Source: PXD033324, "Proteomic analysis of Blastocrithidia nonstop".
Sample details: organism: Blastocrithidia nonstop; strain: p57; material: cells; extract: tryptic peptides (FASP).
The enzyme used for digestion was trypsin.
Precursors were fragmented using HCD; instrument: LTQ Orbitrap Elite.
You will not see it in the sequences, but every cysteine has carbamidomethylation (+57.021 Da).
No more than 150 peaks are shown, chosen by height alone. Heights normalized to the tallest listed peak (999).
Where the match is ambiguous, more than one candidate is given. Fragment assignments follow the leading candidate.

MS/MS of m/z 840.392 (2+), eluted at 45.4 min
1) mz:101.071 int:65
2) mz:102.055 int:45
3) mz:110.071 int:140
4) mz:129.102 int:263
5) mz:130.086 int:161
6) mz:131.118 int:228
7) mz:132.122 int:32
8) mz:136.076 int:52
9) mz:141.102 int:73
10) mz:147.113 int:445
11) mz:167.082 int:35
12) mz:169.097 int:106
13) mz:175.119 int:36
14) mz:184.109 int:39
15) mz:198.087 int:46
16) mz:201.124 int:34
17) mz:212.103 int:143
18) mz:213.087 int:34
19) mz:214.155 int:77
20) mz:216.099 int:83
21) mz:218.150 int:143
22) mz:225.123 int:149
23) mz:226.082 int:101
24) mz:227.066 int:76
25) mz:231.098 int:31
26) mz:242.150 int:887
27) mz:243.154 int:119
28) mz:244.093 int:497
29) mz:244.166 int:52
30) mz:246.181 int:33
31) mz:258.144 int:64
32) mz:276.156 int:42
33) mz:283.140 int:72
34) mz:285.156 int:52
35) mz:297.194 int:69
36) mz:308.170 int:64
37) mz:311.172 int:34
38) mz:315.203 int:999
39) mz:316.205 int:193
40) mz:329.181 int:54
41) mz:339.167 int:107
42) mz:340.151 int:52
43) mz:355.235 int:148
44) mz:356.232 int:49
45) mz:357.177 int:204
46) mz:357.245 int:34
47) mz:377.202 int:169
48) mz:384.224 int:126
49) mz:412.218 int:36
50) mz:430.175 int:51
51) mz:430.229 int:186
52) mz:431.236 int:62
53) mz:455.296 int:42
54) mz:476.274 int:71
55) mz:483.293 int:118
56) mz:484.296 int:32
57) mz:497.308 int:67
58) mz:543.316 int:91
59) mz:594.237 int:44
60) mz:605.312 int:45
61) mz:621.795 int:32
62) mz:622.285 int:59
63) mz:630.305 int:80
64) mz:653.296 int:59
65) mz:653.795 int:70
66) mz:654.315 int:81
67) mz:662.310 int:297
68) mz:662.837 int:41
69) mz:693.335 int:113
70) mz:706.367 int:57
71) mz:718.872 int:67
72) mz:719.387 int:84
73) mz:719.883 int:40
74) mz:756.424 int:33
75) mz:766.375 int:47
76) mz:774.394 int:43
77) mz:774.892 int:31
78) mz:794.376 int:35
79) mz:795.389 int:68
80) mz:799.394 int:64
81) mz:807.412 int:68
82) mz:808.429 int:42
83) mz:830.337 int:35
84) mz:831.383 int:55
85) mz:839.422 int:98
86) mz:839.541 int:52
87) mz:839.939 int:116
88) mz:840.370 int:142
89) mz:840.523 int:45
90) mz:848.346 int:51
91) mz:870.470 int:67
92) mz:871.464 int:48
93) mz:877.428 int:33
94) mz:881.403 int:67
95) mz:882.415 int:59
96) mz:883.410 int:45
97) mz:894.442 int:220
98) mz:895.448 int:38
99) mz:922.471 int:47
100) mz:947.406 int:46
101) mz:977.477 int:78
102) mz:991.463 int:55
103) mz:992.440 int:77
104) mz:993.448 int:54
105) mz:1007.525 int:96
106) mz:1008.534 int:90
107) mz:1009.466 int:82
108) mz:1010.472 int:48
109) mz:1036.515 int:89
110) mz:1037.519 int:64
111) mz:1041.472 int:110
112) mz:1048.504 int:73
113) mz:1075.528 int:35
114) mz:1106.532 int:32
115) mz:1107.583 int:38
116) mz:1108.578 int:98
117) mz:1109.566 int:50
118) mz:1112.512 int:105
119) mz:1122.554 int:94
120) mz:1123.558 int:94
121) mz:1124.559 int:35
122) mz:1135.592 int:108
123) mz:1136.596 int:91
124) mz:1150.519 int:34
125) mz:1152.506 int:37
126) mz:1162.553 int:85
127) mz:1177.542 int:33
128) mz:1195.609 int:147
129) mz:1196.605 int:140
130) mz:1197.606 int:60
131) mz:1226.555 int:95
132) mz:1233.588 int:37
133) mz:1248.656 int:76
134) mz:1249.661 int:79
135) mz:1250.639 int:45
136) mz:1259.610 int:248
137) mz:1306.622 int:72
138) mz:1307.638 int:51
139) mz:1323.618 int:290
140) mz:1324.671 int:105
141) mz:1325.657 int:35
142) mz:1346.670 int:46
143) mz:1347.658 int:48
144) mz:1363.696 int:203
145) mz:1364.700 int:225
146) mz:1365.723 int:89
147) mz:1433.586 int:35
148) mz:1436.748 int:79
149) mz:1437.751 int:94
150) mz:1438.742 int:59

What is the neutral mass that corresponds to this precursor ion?
M = (m/z − 1.00728) × 2 = 1678.769 Da.

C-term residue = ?
Lysine, K.

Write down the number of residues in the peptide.
Number of residues: 15.

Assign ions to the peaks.
147.113 = y1 +K | 276.156 = y2 +E | 377.202 = y3 +T | 476.274 = y4 +V | 605.312 = y5 +E | 706.367 = y6 +T | 807.412 = y7 +T | 894.442 = y8 +S | 1041.472 = y9 +M[Oxidation] | 1112.512 = y10 +A | 1226.555 = y11 +N | 1323.618 = y12 +P | 662.310 = y12^2 | 244.093 = b2 +QD | 357.177 = b3 +L | 129.102 = y1-H2O | 130.086 = y1-NH3 | 258.144 = y2-H2O | 977.477 = y9-CH4SO | 1162.553 = y11-CH4SO | 1259.610 = y12-CH4SO | 630.305 = y12-CH4SO^2 | 653.296 = y12-H2O^2 | 653.795 = y12-NH3^2 | 226.082 = b2-H2O | 227.066 = b2-NH3 | 339.167 = b3-H2O | 340.151 = b3-NH3 | 622.285 = b6-NH3 | 101.071 = a1 | 216.099 = a2 | 329.181 = a3 | 831.383 = p-H2O^2 | 283.140 = internal PNA | 430.175 = internal PNAM[Oxidation] | 102.055 = immonium E | 895.448 = y8+i

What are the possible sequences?
QDLPNAM[Oxidation]STTEVTEK, very high

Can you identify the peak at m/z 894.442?
It is y8 at m/z 894.442: the last 8 residues (STTEVTEK), charge 1+.

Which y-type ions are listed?
y1, y2, y3, y4, y5, y6, y7, y8, y9, y10, y11 and y12.

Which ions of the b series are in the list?
b2 and b3.

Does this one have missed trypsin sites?
None.